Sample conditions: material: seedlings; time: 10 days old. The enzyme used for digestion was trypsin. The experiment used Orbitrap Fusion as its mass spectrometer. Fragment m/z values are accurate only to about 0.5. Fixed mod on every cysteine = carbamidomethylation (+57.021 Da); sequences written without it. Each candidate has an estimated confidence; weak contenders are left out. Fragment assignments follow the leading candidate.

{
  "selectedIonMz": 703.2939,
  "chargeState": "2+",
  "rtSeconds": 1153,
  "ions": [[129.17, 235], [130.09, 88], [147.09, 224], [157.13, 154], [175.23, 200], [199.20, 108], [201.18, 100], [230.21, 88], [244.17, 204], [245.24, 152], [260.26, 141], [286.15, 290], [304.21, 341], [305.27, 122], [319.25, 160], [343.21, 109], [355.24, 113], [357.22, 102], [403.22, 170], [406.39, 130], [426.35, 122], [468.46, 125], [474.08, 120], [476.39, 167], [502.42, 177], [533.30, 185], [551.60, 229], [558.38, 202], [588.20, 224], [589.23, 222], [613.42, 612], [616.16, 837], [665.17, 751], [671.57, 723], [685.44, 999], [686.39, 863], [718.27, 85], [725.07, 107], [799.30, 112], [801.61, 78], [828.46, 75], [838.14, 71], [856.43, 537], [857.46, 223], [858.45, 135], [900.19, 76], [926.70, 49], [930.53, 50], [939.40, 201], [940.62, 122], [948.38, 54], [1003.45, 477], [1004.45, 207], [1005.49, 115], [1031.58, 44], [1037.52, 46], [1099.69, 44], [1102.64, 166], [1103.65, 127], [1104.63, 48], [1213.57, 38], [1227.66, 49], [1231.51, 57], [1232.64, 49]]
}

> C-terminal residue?
Lysine, symbol K.

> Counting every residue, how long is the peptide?
13 residues long.

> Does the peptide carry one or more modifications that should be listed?
Yes, the peptide is modified: oxidation on M5.

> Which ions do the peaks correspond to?
y1-18	129.17
a2 or y1	147.09
b2-18	157.13
b2	175.23
y2-18	230.21
b3-18	286.15
b3	304.21
y3	305.27
b4	403.22
y4	406.39
y9^2	502.42
y11^2	616.16
y7	799.30
y8	856.43
y8 iso1	857.46
y9	1003.45
y9 iso1	1004.45
y10	1102.64
y10 iso1	1103.65
y11-18	1213.57

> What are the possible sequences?
* SSEVM(ox)GYDDTGTK 99%

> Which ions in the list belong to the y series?
y3, y4, y7, y8, y9, y10 and y11.

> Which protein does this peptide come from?
Jacalin-related lectin 20 (JAL20, O80998), residues 102 to 114; the same sequence is also encoded elsewhere (other genes: 3).